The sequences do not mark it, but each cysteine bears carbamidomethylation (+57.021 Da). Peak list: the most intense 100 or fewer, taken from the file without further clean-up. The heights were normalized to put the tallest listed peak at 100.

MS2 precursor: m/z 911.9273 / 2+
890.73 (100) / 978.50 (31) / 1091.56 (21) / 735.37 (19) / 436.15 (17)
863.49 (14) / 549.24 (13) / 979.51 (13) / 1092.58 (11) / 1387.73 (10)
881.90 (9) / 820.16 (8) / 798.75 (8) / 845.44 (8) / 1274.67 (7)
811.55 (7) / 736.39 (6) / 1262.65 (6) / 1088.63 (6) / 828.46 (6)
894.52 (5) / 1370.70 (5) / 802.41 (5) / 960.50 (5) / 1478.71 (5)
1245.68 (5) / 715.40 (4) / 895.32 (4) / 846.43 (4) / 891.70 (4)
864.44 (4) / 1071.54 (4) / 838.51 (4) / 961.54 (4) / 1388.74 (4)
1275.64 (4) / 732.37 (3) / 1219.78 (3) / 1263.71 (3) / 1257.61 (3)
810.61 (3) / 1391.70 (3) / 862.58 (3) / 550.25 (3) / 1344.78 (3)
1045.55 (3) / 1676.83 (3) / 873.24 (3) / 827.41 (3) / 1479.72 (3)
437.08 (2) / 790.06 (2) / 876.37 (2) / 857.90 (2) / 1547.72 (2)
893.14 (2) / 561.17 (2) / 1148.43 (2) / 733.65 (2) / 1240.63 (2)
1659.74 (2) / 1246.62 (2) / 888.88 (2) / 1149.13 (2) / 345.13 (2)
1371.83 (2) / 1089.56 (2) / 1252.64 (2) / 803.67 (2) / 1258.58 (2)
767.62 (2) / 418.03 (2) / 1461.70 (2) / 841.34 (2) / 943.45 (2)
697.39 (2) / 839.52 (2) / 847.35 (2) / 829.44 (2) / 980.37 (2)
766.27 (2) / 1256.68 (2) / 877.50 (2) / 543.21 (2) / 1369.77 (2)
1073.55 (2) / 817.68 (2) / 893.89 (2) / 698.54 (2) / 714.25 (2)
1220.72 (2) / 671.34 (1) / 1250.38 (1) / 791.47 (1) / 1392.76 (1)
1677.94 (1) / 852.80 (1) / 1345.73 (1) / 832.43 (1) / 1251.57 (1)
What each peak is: y3+ +CEK = 436.15, y4+ +L = 549.24, y5+ +W = 735.37, y6+ +Q = 863.49, y7+ +D = 978.50, y8+ +L = 1091.56, y9+ +K(carb) = 1262.65, y10+ +E = 1391.70, y11+ +S = 1478.71, y12++ +C = 820.16, y13++ +L = 876.37, b5+ = 561.17, b6+ +K(carb) = 732.37, b9+ +LDQ = 1088.63, b10+ +W = 1274.67, b11+ +L = 1387.73, b12+ +C = 1547.72, b13+ +E = 1676.83, y9-NH3+ = 1245.68, b6-NH3+ = 715.40, b7-H2O+ = 827.41, b7-NH3+ = 828.46, b9-NH3+ = 1071.54, b10-NH3+ = 1257.61, b11-NH3+ = 1370.70, y3+ isotope = 437.08, y4+ isotope = 550.25, y5+ isotope = 736.39, b7-NH3+ isotope = 829.44, y6+ isotope = 864.44, y7+ isotope = 979.51, b9+ isotope = 1089.56, y8+ isotope = 1092.58, b10-NH3+ isotope = 1258.58, y9+ isotope = 1263.71, b10+ isotope = 1275.64, b11-NH3+ isotope = 1371.83, b11+ isotope = 1388.74, y10+ isotope = 1392.76, y11+ isotope = 1479.72, b13+ isotope = 1677.94
Suggested sequence: ALCSEK(carb)LDQWLCEK, probability 0.90
PTMs: carbamylation on K6
Theoretical neutral mass: 1821.8390 Da
Mass error: +0.6 ppm
Bond coverage: 13 of 13
Species: Bos taurus
Precursor neutral mass: 1821.840 Da

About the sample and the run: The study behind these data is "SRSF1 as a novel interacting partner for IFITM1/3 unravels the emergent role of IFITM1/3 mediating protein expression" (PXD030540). The sample is from Homo sapiens. Conditions of this sample: strain: SiHa; material: cell lysate streptavidin pull-down eluate; time: 24 h after transfection; extract: streptavidin affinity purification; silac mix: SBP-IFITM1 pull-down vs SBP-empty vector pull-down. The proteins had been digested by trypsin. Instrument used: LTQ Orbitrap Elite. Fragmentation used: CID. Fragment masses are of low resolution, good to about 0.5 m/z.